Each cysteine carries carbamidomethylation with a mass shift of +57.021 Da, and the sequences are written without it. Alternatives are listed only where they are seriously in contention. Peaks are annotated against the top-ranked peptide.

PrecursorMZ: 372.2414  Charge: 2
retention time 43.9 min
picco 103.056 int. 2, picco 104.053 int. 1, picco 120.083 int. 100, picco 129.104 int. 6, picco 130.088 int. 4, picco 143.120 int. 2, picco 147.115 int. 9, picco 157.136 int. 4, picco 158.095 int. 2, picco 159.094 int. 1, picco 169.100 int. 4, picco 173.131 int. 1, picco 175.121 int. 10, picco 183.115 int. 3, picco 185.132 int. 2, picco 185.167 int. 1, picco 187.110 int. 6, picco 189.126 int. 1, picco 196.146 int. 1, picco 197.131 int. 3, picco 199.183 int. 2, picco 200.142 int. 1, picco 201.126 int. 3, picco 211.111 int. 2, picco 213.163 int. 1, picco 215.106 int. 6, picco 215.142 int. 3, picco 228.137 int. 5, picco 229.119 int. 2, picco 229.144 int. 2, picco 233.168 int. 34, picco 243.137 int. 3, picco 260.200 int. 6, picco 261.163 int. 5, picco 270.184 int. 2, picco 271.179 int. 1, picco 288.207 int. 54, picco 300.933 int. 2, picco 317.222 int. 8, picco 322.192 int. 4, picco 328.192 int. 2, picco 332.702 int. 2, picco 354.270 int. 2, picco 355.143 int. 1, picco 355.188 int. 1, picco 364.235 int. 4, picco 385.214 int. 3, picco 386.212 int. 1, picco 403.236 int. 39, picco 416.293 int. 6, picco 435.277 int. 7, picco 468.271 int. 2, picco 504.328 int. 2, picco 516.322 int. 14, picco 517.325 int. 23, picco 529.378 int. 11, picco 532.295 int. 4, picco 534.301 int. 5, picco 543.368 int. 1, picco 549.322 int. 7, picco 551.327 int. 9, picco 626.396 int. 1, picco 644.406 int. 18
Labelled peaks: y1 +K (147.115), y2 +L (260.200), y3 +G (317.222), y4 +V (416.293), y5 +L (529.378), y6 +D (644.406), b2 +VD (215.106), b3 +L (328.192), y1-H2O (129.104), y1-NH3 (130.088), y6-H2O (626.396), a2 (187.110)
Possible peptides:
- VDLVGLK (confidence 99%)
Mods: none
Molecular formula: C34H62N8O10
Precursor mass error: +12.6 ppm
Bond coverage: 6 of 6
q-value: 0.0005
Neutral mass: 742.468 Da
Residues the ladder does not order: none

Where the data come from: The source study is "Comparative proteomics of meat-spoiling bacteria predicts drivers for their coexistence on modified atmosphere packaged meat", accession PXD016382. Conditions of this sample: material: bacterial cells; medium: meat simulation medium; time: exponential growth phase. The digesting enzyme was trypsin. Mass spectrometer: Q Exactive HF-X. Fragmentation method: HCD.